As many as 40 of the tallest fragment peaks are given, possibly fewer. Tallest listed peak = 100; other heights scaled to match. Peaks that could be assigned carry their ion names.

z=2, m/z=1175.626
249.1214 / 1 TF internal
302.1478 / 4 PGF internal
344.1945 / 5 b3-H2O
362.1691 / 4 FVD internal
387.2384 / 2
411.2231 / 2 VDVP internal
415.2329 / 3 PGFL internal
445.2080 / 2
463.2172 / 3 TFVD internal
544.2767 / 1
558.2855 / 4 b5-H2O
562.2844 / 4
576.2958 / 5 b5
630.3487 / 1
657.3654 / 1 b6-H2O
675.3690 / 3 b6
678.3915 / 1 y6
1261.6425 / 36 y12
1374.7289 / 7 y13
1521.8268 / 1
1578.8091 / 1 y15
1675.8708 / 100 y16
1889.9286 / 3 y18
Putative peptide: ITFVDVPGFLPGTAQEYGGIIR
ID confidence: strong, 90%
Close rivals: none found
Molecular formula: C110H168N26O31 | Explained intensity: 93% | Cleavages seen: 7 of 21 | Protein: Propionyl-CoA carboxylase beta chain, mitochondrial (PCCB, P05166) | Protein positions: 389-410 | Species: Homo sapiens

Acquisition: The sample analysed here came from Homo sapiens. HCT116 cells, doxorubicin 1 µM and biotin 50 µM for 24 h, RIPA lysis, streptavidin bead enrichment of biotinylated proteins, on-bead trypsin digestion, label-free LC-MS/MS on Q Exactive (HCD). Sample conditions: strain: HCT116; material: cells; treatment: doxorubicin and biotin; dose: doxorubicin 1 µM; biotin 50 µM; time: 24 h; medium: McCoy's 5A with dialyzed FBS; extract: streptavidin enrichment of biotinylated proteins. Digestion protease: trypsin. For these measurements the instrument was Q Exactive. Fragment peaks have been charge-reduced to 1+ wherever their charge could be determined.